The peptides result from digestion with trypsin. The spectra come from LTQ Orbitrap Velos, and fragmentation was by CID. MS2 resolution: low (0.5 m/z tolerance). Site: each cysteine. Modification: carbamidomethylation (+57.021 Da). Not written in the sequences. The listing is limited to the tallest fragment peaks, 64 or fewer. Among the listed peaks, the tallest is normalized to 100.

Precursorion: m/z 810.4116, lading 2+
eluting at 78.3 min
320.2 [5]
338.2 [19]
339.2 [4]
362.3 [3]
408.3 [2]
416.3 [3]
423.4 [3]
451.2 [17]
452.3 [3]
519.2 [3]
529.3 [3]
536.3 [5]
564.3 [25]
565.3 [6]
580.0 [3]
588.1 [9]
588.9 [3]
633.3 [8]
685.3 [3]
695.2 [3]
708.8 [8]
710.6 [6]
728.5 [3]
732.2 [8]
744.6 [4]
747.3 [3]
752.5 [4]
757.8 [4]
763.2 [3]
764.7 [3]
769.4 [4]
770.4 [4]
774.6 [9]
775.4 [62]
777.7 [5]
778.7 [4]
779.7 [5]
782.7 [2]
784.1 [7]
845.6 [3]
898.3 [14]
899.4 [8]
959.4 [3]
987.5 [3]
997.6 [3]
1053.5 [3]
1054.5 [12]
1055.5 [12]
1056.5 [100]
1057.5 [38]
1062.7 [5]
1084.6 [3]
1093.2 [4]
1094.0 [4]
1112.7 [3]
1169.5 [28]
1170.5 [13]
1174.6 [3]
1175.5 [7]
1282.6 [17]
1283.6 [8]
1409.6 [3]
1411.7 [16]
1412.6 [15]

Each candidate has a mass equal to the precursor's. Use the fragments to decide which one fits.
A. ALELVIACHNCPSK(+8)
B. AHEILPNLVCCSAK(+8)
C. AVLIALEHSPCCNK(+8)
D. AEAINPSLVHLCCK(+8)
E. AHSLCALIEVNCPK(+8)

B, namely AHEILPNLVCCSAK(+8). How many b and y ions match? 4 for A, 15 for B, 3 for C, 3 for D and 2 for E.

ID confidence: secure
Fragment ions:
y9	1056.5
b7	775.4
y9 iso1	1057.5
y10	1169.5
b5	564.3
b3	338.2
y11	1282.6
b4	451.2
y12	1411.7
y12 iso1	1412.6
y10 iso1	1170.5
y5 or a6	633.3
y11 iso1	1283.6
y6	732.2
b5 iso1	565.3
a5	536.3
b3-H2O	320.2
y8	959.4
b9	987.5
b4 iso1	452.3